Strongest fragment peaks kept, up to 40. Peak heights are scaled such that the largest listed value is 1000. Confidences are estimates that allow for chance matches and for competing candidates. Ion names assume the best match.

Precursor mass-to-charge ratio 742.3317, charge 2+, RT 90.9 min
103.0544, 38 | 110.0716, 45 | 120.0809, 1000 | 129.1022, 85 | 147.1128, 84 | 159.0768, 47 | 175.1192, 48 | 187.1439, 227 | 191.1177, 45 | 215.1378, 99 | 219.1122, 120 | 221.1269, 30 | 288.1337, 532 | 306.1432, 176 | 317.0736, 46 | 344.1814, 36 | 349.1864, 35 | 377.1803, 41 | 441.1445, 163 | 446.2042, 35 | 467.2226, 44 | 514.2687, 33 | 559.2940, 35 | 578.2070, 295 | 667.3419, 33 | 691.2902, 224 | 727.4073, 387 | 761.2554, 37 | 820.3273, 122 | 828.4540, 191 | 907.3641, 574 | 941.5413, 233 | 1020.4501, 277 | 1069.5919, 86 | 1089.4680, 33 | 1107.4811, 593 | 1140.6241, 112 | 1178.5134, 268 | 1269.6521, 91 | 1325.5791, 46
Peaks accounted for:
| m/z | ion |
|---|---|
| 120.0809 | immonium F |
| 1107.4811 | y9 |
| 907.3641 | y7 |
| 288.1337 | b3-H2O |
| 578.2070 | y4 |
| 1020.4501 | y8 |
| 1178.5134 | y10 |
| 691.2902 | y5 |
| 306.1432 | b3 |
| 441.1445 | y3 |
| 820.3273 | y6 |
| 219.1122 | int(FA) |
| 175.1192 | y1 |
| 159.0768 | b2 |
| 1325.5791 | y11 |
| 110.0716 | immonium H |
| 191.1177 | int(FA-CO) |
| 467.2226 | int(SELH) |
| 377.1803 | b4 |
| 559.2940 | b6-H2O |
| 446.2042 | b5-H2O |
| 349.1864 | a4 |
| 1089.4680 | y9-H2O |
Sequences that fit:
1) GTFASLSELHC[Trioxidation]DR [90%]
Formula: C60H94N18O24S | Theoretical neutral mass: 1482.6409 Da | Stretches of unproven order: G1-T2, C11-D12

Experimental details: Proteins were digested with trypsin. Acquisition instrument: Q Exactive Plus.